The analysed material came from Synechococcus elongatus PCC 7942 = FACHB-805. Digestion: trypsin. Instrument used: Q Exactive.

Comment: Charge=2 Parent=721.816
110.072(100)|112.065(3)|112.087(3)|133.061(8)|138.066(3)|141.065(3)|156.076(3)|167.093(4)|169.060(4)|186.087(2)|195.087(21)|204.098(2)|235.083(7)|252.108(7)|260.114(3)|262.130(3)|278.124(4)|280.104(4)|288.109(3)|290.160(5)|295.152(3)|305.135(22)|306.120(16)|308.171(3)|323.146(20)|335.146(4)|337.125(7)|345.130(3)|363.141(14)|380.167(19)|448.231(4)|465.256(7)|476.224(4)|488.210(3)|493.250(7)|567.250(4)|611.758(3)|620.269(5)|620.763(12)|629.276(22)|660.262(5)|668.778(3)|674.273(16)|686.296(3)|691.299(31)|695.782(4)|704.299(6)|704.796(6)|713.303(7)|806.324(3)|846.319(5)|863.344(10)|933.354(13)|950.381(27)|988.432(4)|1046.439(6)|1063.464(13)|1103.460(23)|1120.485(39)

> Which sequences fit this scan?
ANHGLSGDSRDEAN
Certainty: 99%
Also possible: none found

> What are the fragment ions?
* 133.06 = y1+
* 204.10 = y2+
* 691.30 = y6+
* 806.32 = y7+
* 863.34 = y8+
* 950.38 = y9+
* 1063.46 = y10+
* 1120.49 = y11+
* 629.28 = y12++
* 686.30 = y13++
* 186.09 = b2+
* 323.15 = b3+
* 380.17 = b4+
* 493.25 = b5+
* 620.27 = b12++
* 674.27 = y6-NH3+
* 846.32 = y8-NH3+
* 933.35 = y9-NH3+
* 1046.44 = y10-NH3+
* 1103.46 = y11-NH3+
* 620.76 = y12-NH3++
* 169.06 = b2-NH3+
* 305.14 = b3-H2O+
* 306.12 = b3-NH3+
* 363.14 = b4-NH3+
* 476.22 = b5-NH3+
* 611.76 = b12-NH3++
* 295.15 = a3+
* 465.26 = a5+
* 713.30 = prec-NH3++
* 167.09 = internal-HG-CO
* 195.09 = internal-HG
* 252.11 = internal-NH
* 308.17 = internal-HGL
* 488.21 = internal-SRDE
* 110.07 = immonium H
* 112.09 = immonium R-NH3

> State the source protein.
C-phycocyanin alpha subunit (cpcA1, P13530), residues 139 to 152; number of other genes with the same peptide: 1.

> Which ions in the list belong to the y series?
y1, y2, y6, y7, y8, y9, y10, y11, y12 and y13.

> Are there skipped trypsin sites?
Missed sites: 1, after R10.